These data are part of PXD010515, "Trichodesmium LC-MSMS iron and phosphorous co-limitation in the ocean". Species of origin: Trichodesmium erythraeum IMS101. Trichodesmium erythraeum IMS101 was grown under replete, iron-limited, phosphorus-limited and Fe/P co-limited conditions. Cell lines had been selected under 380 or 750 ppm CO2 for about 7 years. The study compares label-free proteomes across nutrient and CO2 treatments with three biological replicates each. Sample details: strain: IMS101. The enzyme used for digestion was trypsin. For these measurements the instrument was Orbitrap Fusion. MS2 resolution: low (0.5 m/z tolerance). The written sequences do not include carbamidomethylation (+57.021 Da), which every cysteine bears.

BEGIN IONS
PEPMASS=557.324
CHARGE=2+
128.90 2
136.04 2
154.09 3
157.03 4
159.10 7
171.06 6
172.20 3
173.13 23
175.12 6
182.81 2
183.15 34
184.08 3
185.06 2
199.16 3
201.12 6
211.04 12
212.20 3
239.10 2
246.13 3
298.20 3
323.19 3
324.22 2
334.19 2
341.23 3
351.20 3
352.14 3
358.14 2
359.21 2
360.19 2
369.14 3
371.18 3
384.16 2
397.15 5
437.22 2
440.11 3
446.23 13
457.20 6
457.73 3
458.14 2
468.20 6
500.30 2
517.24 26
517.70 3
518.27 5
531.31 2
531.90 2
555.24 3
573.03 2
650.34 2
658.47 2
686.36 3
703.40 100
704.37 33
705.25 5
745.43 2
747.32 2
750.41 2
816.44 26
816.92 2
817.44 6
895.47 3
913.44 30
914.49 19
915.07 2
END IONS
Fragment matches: y1 +R (175.12) | y2 +A (246.13) | y3 +L (359.21) | y4 +S (446.23) | y5 +A (517.24) | y6 +W (703.40) | y7 +I (816.44) | y8 +P (913.44) | y8^2 (457.20) | b2 +SL (201.12) | b3 +P (298.20) | y1-H2O (157.03) | y3-H2O (341.23) | y6-NH3 (686.36) | y8-H2O (895.47) | b2-H2O (183.15) | b6-H2O (650.34) | a2 (173.13) | imm(W) (159.10) | y6 iso1 (704.37) | y8 iso1 (914.49)
Match: SLPIWASLAR
How sure: firm
Modified residues: none | Chemical formula: C52H84N14O13 | Explained intensity: 73% | Cleavages seen: 8 of 9 | Neutral mass: 1112.633 Da